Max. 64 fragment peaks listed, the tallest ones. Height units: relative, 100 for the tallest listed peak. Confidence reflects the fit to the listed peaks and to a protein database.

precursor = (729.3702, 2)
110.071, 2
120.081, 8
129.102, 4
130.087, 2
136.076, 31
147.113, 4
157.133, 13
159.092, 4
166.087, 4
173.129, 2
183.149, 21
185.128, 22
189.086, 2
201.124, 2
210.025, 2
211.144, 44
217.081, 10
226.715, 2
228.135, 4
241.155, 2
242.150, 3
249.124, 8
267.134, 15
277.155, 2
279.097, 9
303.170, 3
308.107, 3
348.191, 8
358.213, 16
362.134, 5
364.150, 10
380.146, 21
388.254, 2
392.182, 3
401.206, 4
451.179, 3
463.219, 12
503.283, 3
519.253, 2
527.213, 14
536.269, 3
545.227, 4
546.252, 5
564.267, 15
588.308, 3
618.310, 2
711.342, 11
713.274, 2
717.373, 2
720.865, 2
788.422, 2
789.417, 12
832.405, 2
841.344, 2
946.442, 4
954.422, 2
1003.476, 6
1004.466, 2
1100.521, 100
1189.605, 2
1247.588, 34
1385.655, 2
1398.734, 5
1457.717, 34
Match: PLFPGNDVDDQLK 0.99
Elemental formula: C65H100N16O22
Explained intensity: 49%
Source protein: Cyclin-dependent kinase 5 (CDK5, Q00535)
Protein positions: 201-213
Residues whose order the peaks leave open: P1-L2, Q11-L12
Marked peaks: {"imm F": 120.081, "y1-H2O": 129.102, "y1-NH3": 130.087, "y1": 147.113, "a2": 183.149, "b2": 211.144, "internal-QL": 242.150, "b3": 358.213, "y3": 388.254, "y4": 503.283, "y5": 618.310, "y6": 717.373, "y7": 832.405, "y8": 946.442, "y9": 1003.476, "y10": 1100.521, "y11": 1247.588, "parent": 1457.717}

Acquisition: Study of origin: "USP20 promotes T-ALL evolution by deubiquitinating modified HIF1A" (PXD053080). Organism: Homo sapiens. Sample conditions: material: cell lysate immunoprecipitate; genotype: USP20-Flag overexpression; treatment: anti-Flag (USP20-Flag) pull-down. For digestion, trypsin was used. The instrument was Orbitrap Exploris 480. Fragment peaks have been charge-reduced to 1+ wherever their charge could be determined.